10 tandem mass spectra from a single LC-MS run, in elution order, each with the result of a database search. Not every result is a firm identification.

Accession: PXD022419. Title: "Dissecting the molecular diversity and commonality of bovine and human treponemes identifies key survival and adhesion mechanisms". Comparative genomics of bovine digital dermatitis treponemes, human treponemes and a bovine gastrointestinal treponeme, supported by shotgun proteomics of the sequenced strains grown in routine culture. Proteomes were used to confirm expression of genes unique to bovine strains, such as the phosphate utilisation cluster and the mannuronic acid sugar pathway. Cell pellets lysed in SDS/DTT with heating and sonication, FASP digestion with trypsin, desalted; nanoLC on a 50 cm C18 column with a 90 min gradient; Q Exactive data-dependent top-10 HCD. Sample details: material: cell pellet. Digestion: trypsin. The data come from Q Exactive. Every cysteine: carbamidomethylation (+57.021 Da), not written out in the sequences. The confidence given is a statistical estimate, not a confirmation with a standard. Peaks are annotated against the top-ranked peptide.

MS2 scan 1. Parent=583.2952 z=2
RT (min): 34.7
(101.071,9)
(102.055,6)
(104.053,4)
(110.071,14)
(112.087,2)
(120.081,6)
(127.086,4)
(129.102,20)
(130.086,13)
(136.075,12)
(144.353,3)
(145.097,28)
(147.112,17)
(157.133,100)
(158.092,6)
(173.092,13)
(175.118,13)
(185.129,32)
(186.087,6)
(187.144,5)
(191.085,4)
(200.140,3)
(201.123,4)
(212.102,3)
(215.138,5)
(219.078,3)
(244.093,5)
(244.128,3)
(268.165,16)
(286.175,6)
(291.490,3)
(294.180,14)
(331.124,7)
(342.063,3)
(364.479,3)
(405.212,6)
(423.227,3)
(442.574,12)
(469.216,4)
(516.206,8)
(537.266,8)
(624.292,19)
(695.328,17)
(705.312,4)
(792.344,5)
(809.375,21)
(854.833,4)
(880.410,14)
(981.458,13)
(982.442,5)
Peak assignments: 147.112 y1 +K | 294.180 y2 +F | 423.227 y3 +E | 537.266 y4 +N | 624.292 y5 +S | 695.328 y6 +A | 809.375 y7 +N | 880.410 y8 +A | 981.458 y9 +T | 185.129 b2 +AI | 286.175 b3 +T | 129.102 y1-H2O | 130.086 y1-NH3 | 405.212 y3-H2O | 792.344 y7-NH3 | 268.165 b3-H2O | 157.133 a2 | 145.097 internal TA-CO | 158.092 internal AN-CO | 173.092 internal TA | 186.087 internal AN | 187.144 internal IT-CO | 215.138 internal IT | 244.093 internal NE | 331.124 internal SNE | 102.055 imm(E) | 120.081 imm(F)
Best hit: AITANASNEFK
How sure: 99%
Close rivals: none close
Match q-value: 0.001; Order not fixed by the main ion series: A1-I2

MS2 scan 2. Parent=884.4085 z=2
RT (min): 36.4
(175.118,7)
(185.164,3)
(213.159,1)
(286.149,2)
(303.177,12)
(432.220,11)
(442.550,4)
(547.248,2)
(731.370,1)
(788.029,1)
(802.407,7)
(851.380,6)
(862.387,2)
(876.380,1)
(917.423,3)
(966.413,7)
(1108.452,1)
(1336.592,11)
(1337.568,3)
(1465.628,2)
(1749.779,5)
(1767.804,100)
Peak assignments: 175.118 y1 +R | 303.177 y2 +Q | 432.220 y3 +E | 547.248 y4 +D | 731.370 y6 +AI | 802.407 y7 +A | 917.423 y8 +D | 213.159 b2 +VL | 851.380 b8 | 966.413 b9 +D | 1336.592 b13 | 1465.628 b14 +E | 286.149 y2-NH3 | 1108.452 y10-NH3 | 1337.568 y12-NH3 | 185.164 a2 | 1767.804 precursor
Best hit: VLSNTQADDAAIDEQR, carrying a sodium ion in place of a proton (+21.982 Da) at an undetermined site
How sure: 90%
Close rivals: none close

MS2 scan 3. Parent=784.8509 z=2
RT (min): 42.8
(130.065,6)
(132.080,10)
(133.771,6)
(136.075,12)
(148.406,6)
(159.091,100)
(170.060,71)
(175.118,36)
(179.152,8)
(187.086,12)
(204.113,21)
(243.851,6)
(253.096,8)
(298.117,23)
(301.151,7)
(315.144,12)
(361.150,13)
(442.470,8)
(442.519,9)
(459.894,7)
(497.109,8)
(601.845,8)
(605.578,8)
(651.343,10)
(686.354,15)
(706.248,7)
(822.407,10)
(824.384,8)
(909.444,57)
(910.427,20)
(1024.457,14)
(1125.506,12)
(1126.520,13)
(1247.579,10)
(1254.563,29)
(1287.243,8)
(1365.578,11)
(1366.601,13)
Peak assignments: 175.118 y1 +R | 651.343 y5 | 822.407 y7 +GN | 909.444 y8 +S | 1024.457 y9 +N(+0.98) | 1125.506 y10 +T | 1254.563 y11 +E | 315.144 b2 +WQ | 1365.578 y12-NH3 | 298.117 b2-NH3 | 136.075 imm(Y) | 159.091 imm(W)
Best hit: WQETN(+0.98)SGNAEYIR
How sure: 95%
Close rivals: none close
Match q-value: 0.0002; Order not fixed by the main ion series: W1-Q2, G7-N8, A9-I12

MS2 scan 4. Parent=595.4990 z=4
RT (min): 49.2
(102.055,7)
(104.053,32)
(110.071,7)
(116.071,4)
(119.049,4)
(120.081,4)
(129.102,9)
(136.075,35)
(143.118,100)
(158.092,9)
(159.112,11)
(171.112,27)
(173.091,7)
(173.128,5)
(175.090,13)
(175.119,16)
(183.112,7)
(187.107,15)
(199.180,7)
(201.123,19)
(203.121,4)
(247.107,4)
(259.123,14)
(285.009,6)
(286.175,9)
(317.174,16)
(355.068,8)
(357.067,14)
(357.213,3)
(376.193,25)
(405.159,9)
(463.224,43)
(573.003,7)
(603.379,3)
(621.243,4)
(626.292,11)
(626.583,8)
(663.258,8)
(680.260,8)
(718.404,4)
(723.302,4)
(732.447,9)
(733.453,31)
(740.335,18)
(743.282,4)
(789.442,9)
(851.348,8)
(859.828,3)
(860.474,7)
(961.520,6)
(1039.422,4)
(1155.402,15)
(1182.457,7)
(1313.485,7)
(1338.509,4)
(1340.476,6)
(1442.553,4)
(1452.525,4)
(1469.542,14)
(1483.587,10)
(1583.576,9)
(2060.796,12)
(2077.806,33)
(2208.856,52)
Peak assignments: 175.119 y1 +R | 376.193 y4 +GGS | 463.224 y5 +S | 626.292 y6 +Y | 740.335 y7 +N | 2077.806 y19 | 1039.422 y19^2+ | 2208.856 y20 +M | 171.112 b2 +AV | 2060.796 b19 | 158.092 y1-NH3 | 723.302 y7-NH3 | 851.348 y8-NH3 | 143.118 a2 | 102.055 imm(E) | 104.053 imm(M) | 136.075 imm(Y)
Best hit: AVMAENSGVNAENWQNYSGGSR and a calcium ion in place of two protons (+37.947 Da), position not fixed by the fragments
How sure: 40%
Close rivals: none close

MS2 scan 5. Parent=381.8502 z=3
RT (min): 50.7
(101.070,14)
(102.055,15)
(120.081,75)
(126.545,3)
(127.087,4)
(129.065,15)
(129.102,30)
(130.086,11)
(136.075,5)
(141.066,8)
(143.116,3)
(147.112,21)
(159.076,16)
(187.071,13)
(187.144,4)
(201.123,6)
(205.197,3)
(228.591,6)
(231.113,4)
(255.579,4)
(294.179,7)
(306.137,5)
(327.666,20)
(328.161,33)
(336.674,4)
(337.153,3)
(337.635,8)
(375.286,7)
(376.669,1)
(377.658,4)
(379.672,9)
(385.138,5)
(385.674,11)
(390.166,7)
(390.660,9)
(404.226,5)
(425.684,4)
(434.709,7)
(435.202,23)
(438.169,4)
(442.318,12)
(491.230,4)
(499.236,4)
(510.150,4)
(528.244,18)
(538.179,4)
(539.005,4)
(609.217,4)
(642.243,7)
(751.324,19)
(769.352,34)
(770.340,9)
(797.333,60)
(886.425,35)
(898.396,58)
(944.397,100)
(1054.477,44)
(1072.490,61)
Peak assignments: 147.112 y1 +K | 294.179 y2 +F | 886.425 y7 | 1072.490 y9 +GE | 129.065 b2 +AG | 510.150 b5 +EVD(+37.95) | 609.217 b6 +V | 129.102 y1-H2O | 130.086 y1-NH3 | 404.226 y3-H2O | 769.352 y6-H2O | 770.340 y6-NH3 | 385.674 y6-NH3^2+ | 434.709 y7-H2O^2+ | 435.202 y7-NH3^2+ | 499.236 y8-H2O^2+ | 1054.477 y9-H2O | 528.244 y9-NH3^2+ | 101.070 a2 | 159.076 internal GE-CO | 187.071 internal GE | 102.055 imm(E) | 120.081 imm(F)
Best hit: AGEVDVIQFK + a calcium ion in place of two protons (+37.947 Da) (site open)
How sure: 90%
Close rivals: none close

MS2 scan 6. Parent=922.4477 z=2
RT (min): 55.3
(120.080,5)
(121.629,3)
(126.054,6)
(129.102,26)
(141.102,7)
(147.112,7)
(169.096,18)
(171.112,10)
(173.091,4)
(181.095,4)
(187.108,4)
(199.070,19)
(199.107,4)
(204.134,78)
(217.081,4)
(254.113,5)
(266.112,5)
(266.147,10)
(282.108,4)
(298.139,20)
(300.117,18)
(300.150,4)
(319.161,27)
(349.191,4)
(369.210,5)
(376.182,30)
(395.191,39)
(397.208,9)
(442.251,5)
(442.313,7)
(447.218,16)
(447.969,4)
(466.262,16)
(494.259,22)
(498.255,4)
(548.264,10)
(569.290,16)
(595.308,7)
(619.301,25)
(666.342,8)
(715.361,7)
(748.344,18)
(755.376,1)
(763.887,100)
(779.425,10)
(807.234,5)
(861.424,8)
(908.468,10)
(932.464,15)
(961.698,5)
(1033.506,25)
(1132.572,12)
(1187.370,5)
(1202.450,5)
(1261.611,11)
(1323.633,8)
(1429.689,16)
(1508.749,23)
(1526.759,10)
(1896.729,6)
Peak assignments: 147.112 y1 +K | 204.134 y2 +G | 319.161 y3 +N(+0.98) | 376.182 y4 +G | 447.218 y5 +A | 548.264 y6 +T | 619.301 y7 +A | 748.344 y8 +E | 861.424 y9 +L | 932.464 y10 +A | 1033.506 y11 +T | 1132.572 y12 +V | 1261.611 y13 +E | 1429.689 y15 +PA | 715.361 y15^2+ | 1526.759 y16 +P | 763.887 y16^2+ | 217.081 b2 +DT | 129.102 y1-H2O | 187.108 y2-NH3 | 1508.749 y16-H2O | 755.376 y16-NH3^2+ | 199.070 b2-H2O | 300.117 b3-H2O | 141.102 internal PA-CO | 169.096 internal PA | 171.112 internal TP-CO | 173.091 internal TA | 181.095 internal TP-H2O | 199.107 internal TP | 266.147 internal PPA | 298.139 internal PAE | 395.191 internal PPAE | 397.208 internal TTPP | 494.259 internal PPAEV | 498.255 internal PAEVT | 569.290 internal PAEVTA | 595.308 internal PPAEVT
Best hit: DTTPPAEVTALEATAGN(+0.98)GK
How sure: 99%
Close rivals: none close
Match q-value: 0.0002; Order not fixed by the main ion series: D1-T2, P5-A6

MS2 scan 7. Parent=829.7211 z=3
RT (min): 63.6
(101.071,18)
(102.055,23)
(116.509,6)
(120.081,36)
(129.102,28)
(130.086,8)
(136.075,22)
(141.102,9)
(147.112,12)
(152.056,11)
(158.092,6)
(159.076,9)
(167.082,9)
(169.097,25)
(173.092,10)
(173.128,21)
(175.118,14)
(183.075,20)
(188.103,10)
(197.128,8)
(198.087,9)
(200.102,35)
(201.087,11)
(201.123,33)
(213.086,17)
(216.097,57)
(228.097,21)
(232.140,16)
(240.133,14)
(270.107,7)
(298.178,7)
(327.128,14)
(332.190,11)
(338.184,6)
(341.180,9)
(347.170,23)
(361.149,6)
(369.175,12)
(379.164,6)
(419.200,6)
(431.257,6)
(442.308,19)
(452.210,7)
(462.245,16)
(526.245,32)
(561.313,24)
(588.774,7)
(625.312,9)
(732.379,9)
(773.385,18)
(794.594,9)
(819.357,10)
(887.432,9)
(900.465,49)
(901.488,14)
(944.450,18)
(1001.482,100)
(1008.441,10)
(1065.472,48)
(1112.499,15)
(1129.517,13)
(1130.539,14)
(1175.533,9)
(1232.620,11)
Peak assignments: 175.118 y1 +R | 232.140 y2 +G | 526.245 y4 +FM(+15.99) | 625.312 y5 +V | 419.200 y7^2+ +PD | 1008.441 y10 +GGG | 1065.472 y11 +G | 216.097 b2 +NT | 158.092 y1-NH3 | 462.245 y4-CH4SO | 561.313 y5-CH4SO | 887.432 y9-CH4SO | 944.450 y10-CH4SO | 1001.482 y11-CH4SO | 1175.533 y12-H2O | 198.087 b2-H2O | 327.128 b3-H2O | 819.357 b7-H2O | 188.103 a2 | 270.107 internal GPD | 369.175 internal GPDV | 101.071 imm(Q) | 102.055 imm(E) | 120.081 imm(F) | 136.075 imm(Y)
Best hit: NTEYN(+0.98)TIVSASLQGGGGPDVFM(+15.99)GR
How sure: 80%
Close rivals: NTEYNTIVSASLQGGGGPDVFM(+15.99)GR selected as M+1 (5%)
A deamidated peptide is hard to tell from a heavier isotope of the unmodified one.

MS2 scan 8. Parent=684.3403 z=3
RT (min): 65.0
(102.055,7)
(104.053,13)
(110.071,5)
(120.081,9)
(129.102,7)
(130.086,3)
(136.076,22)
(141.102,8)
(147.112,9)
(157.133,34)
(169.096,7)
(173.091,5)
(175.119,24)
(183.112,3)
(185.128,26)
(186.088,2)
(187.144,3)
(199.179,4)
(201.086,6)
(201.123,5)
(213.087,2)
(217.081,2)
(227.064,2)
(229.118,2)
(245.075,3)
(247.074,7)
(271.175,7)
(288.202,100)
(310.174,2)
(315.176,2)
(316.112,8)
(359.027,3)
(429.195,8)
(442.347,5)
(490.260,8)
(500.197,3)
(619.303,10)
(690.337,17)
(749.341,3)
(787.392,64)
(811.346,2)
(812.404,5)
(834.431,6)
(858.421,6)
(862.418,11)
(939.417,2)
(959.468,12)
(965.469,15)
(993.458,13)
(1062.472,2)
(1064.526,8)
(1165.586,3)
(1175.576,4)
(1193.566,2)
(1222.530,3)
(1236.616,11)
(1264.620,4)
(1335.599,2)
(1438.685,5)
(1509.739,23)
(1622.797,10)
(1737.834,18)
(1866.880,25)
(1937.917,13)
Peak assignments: -
Best hit: not identified

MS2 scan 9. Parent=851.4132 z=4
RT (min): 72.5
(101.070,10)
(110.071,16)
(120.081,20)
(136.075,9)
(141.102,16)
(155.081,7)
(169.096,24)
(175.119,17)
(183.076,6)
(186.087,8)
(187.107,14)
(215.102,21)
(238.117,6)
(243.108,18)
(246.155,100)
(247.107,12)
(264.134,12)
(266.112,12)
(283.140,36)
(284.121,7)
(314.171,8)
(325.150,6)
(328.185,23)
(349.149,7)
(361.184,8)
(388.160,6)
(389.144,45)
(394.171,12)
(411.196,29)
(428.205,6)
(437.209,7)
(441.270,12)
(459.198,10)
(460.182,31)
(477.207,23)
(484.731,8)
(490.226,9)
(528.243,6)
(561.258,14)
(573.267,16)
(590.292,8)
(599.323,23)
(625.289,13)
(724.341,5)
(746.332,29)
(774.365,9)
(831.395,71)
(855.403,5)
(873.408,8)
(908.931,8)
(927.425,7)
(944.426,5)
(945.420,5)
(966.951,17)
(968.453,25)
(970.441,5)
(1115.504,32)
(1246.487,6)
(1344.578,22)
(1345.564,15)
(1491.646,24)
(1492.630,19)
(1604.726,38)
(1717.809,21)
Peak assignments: 175.119 y1 +R | 246.155 y2 +A | 361.184 y3 +D | 490.226 y4 +E | 561.258 y5 +A | 774.365 y7 +NV | 831.395 y8 +G | 968.453 y9 +H | 484.731 y9^2+ | 1115.504 y10 +F | 1344.578 y12 +ND | 1491.646 y13 +F | 746.332 y13^2+ | 1604.726 y14 +L | 1717.809 y15 +L | 477.207 b4 | 590.292 b5 +I | 388.160 b3-H2O | 389.144 b3-NH3 | 459.198 b4-H2O | 460.182 b4-NH3 | 573.267 b5-NH3 | 873.408 b8-H2O | 945.420 b9-NH3 | 101.070 a1 | 264.134 a2 | 141.102 internal AP-CO | 169.096 internal AP | 186.087 internal NA | 187.107 internal VD-CO | 215.102 internal VD | 243.108 internal NQ | 283.140 internal PAN | 314.171 internal AIE | 328.185 internal DVL | 349.149 internal YNA | 411.196 internal PANQ | 441.270 internal DVLL | 625.289 internal PANQVD | 110.071 imm(H) | 120.081 imm(F) | 136.075 imm(Y)
Best hit: QYNAIEATAPANQVDVLLFNDFHGNVAEDAR
How sure: 99%
Close rivals: none close
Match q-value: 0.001; Order not fixed by the main ion series: Q1-A4, E6-V16, N20-D21, N25-V26

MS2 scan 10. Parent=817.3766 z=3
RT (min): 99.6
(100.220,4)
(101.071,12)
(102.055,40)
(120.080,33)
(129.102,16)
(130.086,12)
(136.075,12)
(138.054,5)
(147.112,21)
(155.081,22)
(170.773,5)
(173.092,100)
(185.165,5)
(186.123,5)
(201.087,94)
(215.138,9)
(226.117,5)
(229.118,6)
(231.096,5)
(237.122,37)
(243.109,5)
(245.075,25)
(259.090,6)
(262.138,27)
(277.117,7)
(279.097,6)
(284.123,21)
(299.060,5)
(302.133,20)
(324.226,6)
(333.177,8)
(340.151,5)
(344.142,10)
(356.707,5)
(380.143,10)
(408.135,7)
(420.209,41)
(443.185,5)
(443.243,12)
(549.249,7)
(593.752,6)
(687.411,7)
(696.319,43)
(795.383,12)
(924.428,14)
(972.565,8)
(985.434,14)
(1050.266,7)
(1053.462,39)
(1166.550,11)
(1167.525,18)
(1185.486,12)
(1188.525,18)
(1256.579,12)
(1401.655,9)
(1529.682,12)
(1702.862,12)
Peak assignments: -
Best hit: unidentified